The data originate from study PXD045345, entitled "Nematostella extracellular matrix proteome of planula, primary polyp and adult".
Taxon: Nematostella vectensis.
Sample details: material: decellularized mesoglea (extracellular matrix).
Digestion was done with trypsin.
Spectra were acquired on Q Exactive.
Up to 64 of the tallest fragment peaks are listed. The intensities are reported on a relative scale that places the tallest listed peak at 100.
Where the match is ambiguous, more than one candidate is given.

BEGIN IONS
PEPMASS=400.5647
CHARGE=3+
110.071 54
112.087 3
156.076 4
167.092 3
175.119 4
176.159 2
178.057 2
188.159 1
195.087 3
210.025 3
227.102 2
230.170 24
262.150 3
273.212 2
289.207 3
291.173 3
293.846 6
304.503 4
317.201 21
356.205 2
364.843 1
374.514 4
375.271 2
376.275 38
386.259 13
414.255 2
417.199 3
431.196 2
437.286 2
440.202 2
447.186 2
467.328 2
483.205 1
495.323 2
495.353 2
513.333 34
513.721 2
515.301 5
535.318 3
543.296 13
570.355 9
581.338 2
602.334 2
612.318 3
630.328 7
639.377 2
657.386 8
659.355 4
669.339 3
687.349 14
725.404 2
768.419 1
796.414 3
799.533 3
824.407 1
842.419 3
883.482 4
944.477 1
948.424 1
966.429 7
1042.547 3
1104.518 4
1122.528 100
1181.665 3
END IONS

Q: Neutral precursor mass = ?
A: 1198.672 Da = 3 × (m/z − 1.00728).

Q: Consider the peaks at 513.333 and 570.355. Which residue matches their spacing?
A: Subtraction gives 57.022, which matches the residue mass of glycine (G) (57.021).

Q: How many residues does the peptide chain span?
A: It contains 7 residues.

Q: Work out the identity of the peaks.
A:
imm. H 110.071
internal-GH-28 167.092
internal-GH 195.087
internal-PE 227.102
tag ion 230.170
a1 289.207
b1 317.201
y1 376.275
a2 386.259
b2 414.255
y2-18 495.323
y2 513.333
a3 515.301
b3 543.296
y3 570.355
a4 602.334
b4-18 612.318
b4 630.328
y4-18 639.377
y4 657.386
a5 659.355
b5-18 669.339
b5 687.349
y5-18 768.419
a6 796.414
b6 824.407
y6 883.482

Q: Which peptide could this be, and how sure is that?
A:
1. [TMT6plex]-SPESGHK[TMT6plex] | 99%

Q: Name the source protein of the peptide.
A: Ubiquinone biosynthesis protein (NEMVEDRAFT_v1g193777, A7SUS2), residues 57 to 63.

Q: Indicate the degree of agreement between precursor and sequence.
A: Compared with the calculated m/z (400.5643), the error amounts to +0.9 ppm.

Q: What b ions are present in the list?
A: b1, b2, b3, b4, b5 and b6.